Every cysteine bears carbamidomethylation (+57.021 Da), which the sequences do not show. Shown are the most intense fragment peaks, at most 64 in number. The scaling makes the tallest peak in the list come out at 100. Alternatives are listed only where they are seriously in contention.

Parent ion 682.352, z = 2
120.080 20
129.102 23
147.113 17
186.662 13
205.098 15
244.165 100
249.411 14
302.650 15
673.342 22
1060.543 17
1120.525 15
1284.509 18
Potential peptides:
#1 FGVSTGREGQTPK, 0.90
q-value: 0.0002
Neutral mass: 1362.689 Da
Peak assignments: 120.080 [imm F] | 129.102 [y1-H2O] | 147.113 [y1] | 205.098 [b2] | 244.165 [y2] | 673.342 [p-H2O(2+)] | 1060.543 [y10] | 1120.525 [b11]

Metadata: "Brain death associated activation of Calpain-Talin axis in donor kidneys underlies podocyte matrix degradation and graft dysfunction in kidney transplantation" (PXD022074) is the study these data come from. Origin (species): Homo sapiens. Conditions of this sample: run type: fraction series; material: kidney cortex biopsy, pooled; fraction: gel slice 03. Protein digestion was performed with trypsin. What were the spectra measured on? Q Exactive HF.